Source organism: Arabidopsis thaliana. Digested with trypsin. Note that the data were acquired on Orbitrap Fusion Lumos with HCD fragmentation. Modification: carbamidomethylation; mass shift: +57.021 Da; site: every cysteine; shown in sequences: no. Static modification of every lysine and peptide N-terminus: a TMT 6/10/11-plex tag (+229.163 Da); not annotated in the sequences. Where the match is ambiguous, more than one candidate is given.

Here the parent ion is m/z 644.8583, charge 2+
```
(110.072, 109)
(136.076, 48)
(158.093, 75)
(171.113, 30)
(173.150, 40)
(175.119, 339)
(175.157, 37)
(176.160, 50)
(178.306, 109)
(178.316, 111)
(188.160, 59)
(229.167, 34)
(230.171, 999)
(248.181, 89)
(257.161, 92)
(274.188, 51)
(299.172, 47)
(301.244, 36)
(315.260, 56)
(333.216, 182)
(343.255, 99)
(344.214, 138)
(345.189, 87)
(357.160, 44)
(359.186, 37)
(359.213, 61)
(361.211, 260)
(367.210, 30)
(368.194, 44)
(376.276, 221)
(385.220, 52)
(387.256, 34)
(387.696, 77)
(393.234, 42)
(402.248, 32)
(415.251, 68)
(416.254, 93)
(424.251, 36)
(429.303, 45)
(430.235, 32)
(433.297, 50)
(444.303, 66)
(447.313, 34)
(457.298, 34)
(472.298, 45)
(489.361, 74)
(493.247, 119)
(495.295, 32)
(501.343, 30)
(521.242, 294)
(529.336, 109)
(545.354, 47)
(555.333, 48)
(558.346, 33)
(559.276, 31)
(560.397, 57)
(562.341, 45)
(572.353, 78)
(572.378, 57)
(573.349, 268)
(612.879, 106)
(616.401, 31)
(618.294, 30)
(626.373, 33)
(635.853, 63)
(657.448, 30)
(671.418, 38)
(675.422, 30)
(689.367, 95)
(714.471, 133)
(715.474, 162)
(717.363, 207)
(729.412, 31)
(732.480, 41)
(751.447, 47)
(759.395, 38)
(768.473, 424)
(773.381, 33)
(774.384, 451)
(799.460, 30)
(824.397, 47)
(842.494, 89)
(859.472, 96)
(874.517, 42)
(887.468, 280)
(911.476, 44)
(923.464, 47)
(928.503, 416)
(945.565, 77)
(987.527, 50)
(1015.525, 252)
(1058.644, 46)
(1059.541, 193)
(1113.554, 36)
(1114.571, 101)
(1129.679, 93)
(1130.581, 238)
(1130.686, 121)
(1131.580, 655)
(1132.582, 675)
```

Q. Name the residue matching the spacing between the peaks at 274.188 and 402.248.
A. A residue mass of 128.059, that of glutamine (Q), matches the observed gap of 128.060.

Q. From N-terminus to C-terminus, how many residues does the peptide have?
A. Residues: 9.

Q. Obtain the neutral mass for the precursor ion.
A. With 1.00728 as the proton mass, (m/z − 1.00728) × 2 = 1287.702 Da.

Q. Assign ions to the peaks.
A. 175.12 [y1 +R]; 274.19 [y2 +V]; 402.25 [y3 +Q]; 572.35 [y5 +GL]; 671.42 [y6 +V]; 768.47 [y7 +P]; 928.50 [y8 +C]; 361.21 [b1 +M]; 521.24 [b2 +C]; 618.29 [b3 +P]; 717.36 [b4 +V]; 774.38 [b5 +G]; 887.47 [b6 +L]; 1015.53 [b7 +Q]; 158.09 [y1-NH3]; 257.16 [y2-NH3]; 385.22 [y3-NH3]; 751.45 [y7-NH3]; 911.48 [y8-NH3]; 333.22 [a1]; 493.25 [a2]; 689.37 [a4]; 859.47 [a6]; 987.53 [a7]; 635.85 [precursor-H2O++]; 299.17 [GLQ internal]; 357.16 [CPV internal]; 495.30 [PVGLQ internal]; 230.17 [intact tag]

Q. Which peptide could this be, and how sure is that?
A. MCPVGLQVR 99%